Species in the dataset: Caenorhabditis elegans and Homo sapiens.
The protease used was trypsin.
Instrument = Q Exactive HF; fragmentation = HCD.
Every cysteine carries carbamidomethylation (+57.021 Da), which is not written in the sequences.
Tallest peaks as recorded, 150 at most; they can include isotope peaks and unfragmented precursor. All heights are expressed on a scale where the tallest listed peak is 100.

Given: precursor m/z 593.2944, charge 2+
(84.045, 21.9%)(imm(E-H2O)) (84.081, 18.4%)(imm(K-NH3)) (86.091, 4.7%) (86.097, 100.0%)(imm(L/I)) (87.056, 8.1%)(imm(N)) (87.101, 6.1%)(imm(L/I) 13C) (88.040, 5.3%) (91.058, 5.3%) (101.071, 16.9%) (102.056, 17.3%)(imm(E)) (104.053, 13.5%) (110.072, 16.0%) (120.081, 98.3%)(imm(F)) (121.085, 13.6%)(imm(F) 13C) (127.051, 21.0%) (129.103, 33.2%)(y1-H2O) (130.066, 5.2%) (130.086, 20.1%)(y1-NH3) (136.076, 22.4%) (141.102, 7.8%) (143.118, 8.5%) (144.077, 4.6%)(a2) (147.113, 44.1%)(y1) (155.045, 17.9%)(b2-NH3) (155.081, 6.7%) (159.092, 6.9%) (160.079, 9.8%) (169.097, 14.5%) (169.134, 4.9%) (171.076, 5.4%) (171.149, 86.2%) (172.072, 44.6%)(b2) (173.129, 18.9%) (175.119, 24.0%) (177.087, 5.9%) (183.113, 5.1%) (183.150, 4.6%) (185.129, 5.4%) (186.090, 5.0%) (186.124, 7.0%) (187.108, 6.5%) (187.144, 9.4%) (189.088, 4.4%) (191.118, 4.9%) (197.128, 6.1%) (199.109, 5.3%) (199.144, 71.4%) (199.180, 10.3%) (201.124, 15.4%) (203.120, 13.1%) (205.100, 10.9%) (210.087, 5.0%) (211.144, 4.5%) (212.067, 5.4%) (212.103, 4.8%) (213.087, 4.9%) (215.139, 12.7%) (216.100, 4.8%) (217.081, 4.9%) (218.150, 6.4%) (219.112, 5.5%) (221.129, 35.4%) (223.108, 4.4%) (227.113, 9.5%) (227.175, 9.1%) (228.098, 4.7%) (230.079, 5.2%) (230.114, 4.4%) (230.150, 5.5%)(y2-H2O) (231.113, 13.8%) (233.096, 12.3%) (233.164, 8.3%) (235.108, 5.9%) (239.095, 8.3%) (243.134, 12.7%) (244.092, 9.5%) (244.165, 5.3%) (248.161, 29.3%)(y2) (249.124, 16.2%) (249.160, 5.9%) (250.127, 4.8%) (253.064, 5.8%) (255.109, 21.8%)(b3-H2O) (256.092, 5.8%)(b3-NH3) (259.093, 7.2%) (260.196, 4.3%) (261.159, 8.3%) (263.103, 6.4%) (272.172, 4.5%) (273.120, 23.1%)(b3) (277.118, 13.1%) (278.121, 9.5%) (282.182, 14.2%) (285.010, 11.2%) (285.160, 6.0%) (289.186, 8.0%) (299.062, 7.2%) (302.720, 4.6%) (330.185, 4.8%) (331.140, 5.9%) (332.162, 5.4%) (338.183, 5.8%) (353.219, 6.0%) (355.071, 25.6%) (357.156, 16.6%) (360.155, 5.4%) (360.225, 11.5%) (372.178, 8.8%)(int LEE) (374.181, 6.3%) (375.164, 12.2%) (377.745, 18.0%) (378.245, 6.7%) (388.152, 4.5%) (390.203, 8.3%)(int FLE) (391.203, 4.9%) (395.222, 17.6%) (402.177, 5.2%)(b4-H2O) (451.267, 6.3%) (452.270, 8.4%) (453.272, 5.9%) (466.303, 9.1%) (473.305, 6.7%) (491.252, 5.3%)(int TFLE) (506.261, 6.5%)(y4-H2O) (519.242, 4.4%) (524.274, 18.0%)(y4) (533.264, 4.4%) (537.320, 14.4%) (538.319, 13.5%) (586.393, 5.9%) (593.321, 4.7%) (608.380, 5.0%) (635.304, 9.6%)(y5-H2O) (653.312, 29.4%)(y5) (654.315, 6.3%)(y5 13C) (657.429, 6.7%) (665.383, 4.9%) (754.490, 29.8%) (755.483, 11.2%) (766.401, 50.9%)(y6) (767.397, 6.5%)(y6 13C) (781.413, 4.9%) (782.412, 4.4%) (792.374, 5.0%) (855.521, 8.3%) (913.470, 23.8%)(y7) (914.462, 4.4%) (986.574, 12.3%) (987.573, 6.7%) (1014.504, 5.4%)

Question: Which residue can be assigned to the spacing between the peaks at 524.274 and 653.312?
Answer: For a gap of 129.038, the match is glutamate (E), with residue mass 129.043.

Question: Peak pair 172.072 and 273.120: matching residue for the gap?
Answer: Between the peaks lies a gap of 101.048, matching threonine (T), for which the residue mass is 101.048.

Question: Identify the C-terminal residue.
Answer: Lysine (K)

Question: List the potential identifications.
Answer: {"GNTFLEEFTK": "confident"}